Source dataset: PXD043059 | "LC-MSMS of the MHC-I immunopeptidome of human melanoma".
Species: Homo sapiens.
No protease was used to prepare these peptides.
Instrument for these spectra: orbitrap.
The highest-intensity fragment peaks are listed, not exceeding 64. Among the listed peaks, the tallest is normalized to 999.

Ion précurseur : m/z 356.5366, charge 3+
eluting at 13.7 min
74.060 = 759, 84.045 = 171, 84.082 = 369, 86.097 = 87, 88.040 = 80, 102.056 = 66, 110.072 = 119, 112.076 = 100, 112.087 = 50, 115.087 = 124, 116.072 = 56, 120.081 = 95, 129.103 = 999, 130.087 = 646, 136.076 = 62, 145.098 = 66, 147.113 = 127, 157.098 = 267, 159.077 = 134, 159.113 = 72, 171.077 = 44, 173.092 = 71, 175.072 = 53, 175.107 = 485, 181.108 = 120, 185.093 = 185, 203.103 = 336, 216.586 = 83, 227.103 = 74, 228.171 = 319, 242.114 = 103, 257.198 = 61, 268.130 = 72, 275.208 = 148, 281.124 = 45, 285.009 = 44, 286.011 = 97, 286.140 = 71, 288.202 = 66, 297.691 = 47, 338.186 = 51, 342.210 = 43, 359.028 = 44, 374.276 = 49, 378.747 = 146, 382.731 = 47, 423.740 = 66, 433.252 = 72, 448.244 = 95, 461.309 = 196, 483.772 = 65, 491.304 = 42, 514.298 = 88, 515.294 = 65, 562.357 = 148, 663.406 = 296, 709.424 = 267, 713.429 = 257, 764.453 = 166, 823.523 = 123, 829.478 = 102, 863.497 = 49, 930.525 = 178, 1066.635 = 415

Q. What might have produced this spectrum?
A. TTTTTTSVKK 0.99

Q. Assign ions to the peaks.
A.
| m/z | ion |
|---|---|
| 129.103 | y1-H2O |
| 74.060 | y1++ |
| 130.087 | y1-NH3 |
| 175.107 | a2 |
| 84.082 | Imm-K-NH3 |
| 203.103 | b2 |
| 663.406 | y6 |
| 461.309 | y4 |
| 185.093 | b2-H2O |
| 764.453 | y7 |
| 275.208 | y2 |
| 562.357 | y5 |
| 147.113 | y1 |
| 433.252 | y8++ |
| 286.140 | b3-H2O |
| 483.772 | y9++ |
| 257.198 | y2-H2O |
| 374.276 | y3 |
| 382.731 | y7++ |

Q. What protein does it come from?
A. E3 ubiquitin-protein ligase BRE1B (RNF40, O75150), residues 570 to 579.

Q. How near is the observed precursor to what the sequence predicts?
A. The m/z should be 356.5363 in theory, so the error is +0.9 ppm.